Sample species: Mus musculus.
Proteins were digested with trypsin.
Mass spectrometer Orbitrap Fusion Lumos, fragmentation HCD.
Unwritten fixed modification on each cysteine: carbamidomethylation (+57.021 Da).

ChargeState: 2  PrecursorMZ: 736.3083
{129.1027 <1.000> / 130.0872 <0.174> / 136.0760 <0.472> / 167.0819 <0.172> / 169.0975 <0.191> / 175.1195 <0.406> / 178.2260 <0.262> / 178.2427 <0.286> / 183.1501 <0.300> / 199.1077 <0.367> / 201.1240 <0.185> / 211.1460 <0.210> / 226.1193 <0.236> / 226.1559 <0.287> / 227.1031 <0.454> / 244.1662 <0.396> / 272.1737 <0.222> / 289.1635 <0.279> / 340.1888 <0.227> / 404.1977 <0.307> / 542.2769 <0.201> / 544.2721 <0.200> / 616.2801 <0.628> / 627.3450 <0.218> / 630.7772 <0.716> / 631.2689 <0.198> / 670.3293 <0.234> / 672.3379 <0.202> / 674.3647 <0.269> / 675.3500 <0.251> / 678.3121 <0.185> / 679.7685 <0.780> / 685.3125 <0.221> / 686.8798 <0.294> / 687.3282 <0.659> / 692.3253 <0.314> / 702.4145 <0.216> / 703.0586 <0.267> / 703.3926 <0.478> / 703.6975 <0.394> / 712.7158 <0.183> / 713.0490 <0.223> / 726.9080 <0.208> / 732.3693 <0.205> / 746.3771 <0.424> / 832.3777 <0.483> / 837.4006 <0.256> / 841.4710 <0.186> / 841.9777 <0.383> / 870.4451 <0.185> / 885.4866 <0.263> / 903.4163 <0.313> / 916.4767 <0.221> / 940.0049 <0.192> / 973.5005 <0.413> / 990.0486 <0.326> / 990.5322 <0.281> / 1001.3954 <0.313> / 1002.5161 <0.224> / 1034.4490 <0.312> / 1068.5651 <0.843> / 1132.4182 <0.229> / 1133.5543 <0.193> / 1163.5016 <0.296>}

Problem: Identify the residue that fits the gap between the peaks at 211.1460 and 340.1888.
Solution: The separation is 129.0428, consistent with glutamate (E) at residue mass 129.0426.

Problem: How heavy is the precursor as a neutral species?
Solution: 1470.602 Da [(m/z − 1.00728) × 2].

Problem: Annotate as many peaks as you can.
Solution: 244.1662 [y2], 404.1977 [y3], 616.2801 [y5], 1001.3954 [y8], 1132.4182 [y9], 679.7685 [y11++], 211.1460 [b2], 340.1888 [b3], 542.2769 [b5], 129.1027 [y1-H2O], 130.0872 [y1-NH3], 226.1559 [y2-H2O], 685.3125 [y6-H3PO4], 832.3777 [y7-H3PO4], 903.4163 [y8-H3PO4], 1034.4490 [y9-H3PO4], 1163.5016 [y10-H3PO4], 630.7772 [y11-H3PO4++], 183.1501 [a2], 687.3282 [p-H3PO4++]

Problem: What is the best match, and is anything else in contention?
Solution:
1. LPEMAFS[Phospho]PDCPK (almost certain, 99%)